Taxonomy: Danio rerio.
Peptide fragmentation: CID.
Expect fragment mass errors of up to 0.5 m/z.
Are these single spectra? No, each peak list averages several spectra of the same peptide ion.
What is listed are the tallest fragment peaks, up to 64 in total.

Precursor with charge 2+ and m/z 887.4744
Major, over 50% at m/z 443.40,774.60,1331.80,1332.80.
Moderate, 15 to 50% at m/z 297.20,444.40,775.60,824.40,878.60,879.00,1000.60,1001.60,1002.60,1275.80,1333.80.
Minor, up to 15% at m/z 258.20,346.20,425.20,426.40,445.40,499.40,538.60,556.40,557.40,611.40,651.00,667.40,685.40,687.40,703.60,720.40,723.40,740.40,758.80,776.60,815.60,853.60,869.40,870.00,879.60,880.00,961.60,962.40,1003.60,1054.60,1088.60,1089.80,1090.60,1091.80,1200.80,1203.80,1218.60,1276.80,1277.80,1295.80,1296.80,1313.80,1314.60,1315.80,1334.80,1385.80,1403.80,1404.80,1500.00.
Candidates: {"KLEKGESIDSMIPAQK": "99%"}
Modified residues: none | Molecular formula: C76H132N20O26S | Monoisotopic mass: 1772.9342 Da | Bond coverage: 8 of 15 | Residues the ladder does not order: K1-E3, G5-E6, S7-D9, M11-I12, Q15-K16
Fragment annotation:
346.20 y3
443.40 y4
687.40 y6
774.60 y7
1089.80 y10
1275.80 y12
1403.80 y13
499.40 b4
685.40 b6
1000.60 b9
1331.80 b12
1500.00 b14
258.20 y2-NH3
425.20 y4-H2O
1385.80 y13-H2O
667.40 b6-H2O
1313.80 b12-H2O
556.40 y5 or b5
1200.80 b11-H2O or y11-H2O
1218.60 y11 or b11
878.60 prec-H2O²⁺
444.40 y4+i
775.60 y7+i
1001.60 b9+i
1276.80 y12+i
1332.80 b12+i
1404.80 y13+i